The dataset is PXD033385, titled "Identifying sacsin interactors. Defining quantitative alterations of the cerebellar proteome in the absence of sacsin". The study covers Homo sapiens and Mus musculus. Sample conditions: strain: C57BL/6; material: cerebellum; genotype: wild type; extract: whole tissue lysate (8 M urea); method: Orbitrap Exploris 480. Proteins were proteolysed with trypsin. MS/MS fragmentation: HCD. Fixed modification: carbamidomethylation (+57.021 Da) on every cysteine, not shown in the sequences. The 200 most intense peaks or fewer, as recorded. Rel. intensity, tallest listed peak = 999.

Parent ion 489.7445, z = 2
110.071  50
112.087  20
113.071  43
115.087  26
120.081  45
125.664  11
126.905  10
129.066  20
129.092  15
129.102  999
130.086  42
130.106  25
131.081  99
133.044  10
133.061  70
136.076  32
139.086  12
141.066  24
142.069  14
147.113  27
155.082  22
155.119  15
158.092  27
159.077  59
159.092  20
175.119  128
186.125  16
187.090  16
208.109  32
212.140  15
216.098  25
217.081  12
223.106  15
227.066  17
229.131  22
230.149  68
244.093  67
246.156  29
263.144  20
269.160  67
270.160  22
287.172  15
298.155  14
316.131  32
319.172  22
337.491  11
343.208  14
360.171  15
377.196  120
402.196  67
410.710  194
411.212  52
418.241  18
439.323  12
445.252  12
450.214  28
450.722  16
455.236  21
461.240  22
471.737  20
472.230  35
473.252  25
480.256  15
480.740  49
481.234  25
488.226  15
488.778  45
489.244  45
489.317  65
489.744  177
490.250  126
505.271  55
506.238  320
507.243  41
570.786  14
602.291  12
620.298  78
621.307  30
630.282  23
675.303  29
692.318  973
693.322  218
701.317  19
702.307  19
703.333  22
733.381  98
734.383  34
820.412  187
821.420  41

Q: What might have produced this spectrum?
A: GTKWEMAR, almost certain, 99%

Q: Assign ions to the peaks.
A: 112.087 is imm. R-NH3 | 131.081 is a_2 | 141.066 is b_2-H2O | 158.092 is y_1-NH3 | 159.077 is b_2 | 159.092 is imm. W | 175.119 is y_1 | 212.140 is int TK-H2O | 229.131 is y_2-NH3 | 230.149 is int TK | 246.156 is y_2 | 269.160 is b_3-H2O | 287.172 is b_3 | 316.131 is int WE | 360.171 is y_3-NH3 | 377.196 is y_3 | 402.196 is y_6-NH3++ | 410.710 is y_6++ | 411.212 is y_6++ M+1 | 445.252 is a_4 | 455.236 is b_4-H2O | 473.252 is b_4 | 480.740 is p-H2O++ | 481.234 is p-NH3++ | 488.226 is y_4-H2O | 489.744 is p++ | 490.250 is p++ M+1 | 506.238 is y_4 | 507.243 is y_4 M+1 | 602.291 is b_5 | 692.318 is y_5 | 693.322 is y_5 M+1 | 820.412 is y_6 | 821.420 is y_6 M+1
Probably co-isolated: DQLDSVSGR [z=2] - 244.093 is b_2 | 319.172 is y_3 | 418.241 is y_4 | 505.271 is y_5 | 620.298 is y_6 | 733.381 is y_7